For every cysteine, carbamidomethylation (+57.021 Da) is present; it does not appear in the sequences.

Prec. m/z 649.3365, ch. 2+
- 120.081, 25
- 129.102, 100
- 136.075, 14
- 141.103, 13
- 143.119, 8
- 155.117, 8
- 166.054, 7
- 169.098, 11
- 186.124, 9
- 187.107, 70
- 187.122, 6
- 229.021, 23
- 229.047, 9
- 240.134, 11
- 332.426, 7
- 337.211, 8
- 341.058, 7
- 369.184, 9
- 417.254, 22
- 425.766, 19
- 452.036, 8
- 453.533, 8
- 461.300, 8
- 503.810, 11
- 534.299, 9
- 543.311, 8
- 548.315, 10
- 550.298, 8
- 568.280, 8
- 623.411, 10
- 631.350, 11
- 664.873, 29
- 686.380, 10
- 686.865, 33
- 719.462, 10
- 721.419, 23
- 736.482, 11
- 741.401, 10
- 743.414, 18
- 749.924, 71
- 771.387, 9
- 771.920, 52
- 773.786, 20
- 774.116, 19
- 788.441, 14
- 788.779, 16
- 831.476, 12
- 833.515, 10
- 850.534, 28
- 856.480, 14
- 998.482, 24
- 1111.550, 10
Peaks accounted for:
  187.107 y2 +PA
  543.311 b5
  998.482 b9
  1111.550 b10 +I
  169.098 y2-H2O
  240.134 b2-H2O
Candidate sequences:
1. KELTAPDENIPA: 90%
Mods: none
Elemental formula: C56H92N14O21
Theoretical neutral mass: 1296.6561 Da
Precursor mass error: +1.8 ppm
Intensity explained: 15%
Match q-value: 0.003
Taxon: Homo sapiens
Neutral mass: 1296.658 Da
Order taken from the database: K1-A5, P6-N9, P11-A12

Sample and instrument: The sample comes from Homo sapiens. The sample: material: frontal cortex; clinical group: Alzheimer's disease. Digestion of the proteins employed Lys-N. The spectra come from Orbitrap Eclipse, and fragmentation was by HCD.